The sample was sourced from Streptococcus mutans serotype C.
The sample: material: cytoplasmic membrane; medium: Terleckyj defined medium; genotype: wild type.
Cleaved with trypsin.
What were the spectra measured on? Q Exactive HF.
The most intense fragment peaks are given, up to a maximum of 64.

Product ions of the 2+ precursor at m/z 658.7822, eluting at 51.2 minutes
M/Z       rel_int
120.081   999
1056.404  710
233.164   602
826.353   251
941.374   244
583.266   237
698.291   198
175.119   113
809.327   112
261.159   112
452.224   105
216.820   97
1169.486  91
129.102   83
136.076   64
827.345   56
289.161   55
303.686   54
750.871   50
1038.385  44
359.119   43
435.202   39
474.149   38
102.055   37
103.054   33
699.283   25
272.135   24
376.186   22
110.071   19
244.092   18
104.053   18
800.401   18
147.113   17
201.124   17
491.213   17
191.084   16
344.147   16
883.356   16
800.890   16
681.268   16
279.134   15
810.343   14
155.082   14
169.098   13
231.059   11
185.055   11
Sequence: FLDDQDMYNR
Match confidence: 0.99
Close rivals: n/a
PTMs: none; Formula: C56H81N15O20S; Precursor error: -0.3 ppm; Cleavages seen: 9 of 9; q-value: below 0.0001; Protein: Levansucrase (ftf, P11701); Location: 450-459; Residues whose order the peaks leave open: none
Ions assigned:
mz,ion
104.053,immonium M
120.081,immonium F
136.076,immonium Y
175.119,y1
231.059,int DD
233.164,a2
244.092,int DQ
261.159,b2
272.135,y2-NH3
289.161,y2
344.147,int LDD
359.119,int DDQ
376.186,b3
435.202,y3-NH3
452.224,y3
474.149,int DDQD
491.213,b4
583.266,y4
681.268,y5-NH3
698.291,y5
809.327,y6-NH3
826.353,y6
941.374,y7
1038.385,y8-H2O
1056.404,y8
1169.486,y9